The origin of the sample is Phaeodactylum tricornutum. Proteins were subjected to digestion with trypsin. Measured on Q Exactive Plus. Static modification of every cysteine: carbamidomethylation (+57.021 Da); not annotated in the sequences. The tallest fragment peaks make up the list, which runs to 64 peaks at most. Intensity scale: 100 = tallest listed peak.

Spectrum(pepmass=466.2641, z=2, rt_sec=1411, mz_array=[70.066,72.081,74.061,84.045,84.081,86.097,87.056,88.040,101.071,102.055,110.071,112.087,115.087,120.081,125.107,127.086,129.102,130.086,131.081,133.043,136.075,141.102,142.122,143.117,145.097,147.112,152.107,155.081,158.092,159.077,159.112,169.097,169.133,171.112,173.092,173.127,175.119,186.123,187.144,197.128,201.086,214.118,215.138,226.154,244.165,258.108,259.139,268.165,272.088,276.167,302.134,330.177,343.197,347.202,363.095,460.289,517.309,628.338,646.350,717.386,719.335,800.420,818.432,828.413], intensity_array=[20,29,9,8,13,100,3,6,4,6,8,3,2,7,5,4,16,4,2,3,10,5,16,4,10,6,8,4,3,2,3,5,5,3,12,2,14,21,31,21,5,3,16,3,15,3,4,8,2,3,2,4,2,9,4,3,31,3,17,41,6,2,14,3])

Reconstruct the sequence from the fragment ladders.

With m/z 466.2641 and charge 2+, the precursor has a neutral mass of 930.514 Da.

Starting from water plus a proton (19.018), the y series reads from the C-terminus:
y1 175.119: +156.101 = R
y2 276.167: +101.048 = T
y3 347.202: +71.035 = A
y4 460.289: +113.087 = L/I
y5 517.309: +57.020 = G
y6 646.350: +129.041 = E
y7 717.386: +71.036 = A
y8 818.432: +101.046 = T
From: last y ion; to: whole peptide (MH+); difference: 113.09 = L/I

The spectrum matches LTAEGIATR, whose calculated mass is 930.513 Da. Telling L from I takes more than these masses.

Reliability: very strong, 99%
Annotated peaks: 86.097 imm L/I, 717.386 y7+, 187.144 a2+, 517.309 y5+, 197.128 b2-H2O+, 646.350 y6+, 215.138 b2+, 818.432 y8+, 175.119 y1+, 173.092 internal TA, 145.097 internal TA-CO, 347.202 y3+, 74.061 imm T, 268.165 b3-H2O+, 84.045 imm E-H2O, 102.055 imm E, 201.086 internal AE, 155.081 internal TA-H2O, 259.139 y2-NH3+, 143.117 internal GI-CO, 330.177 y3-NH3+, 460.289 y4+, 258.108 internal AEG, 276.167 y2+, 171.112 internal GI, 628.338 y6-H2O+, 112.087 imm R-NH3, 158.092 y1-NH3+, 343.197 internal GIAT, 302.134 internal TAE, 800.420 y8-H2O+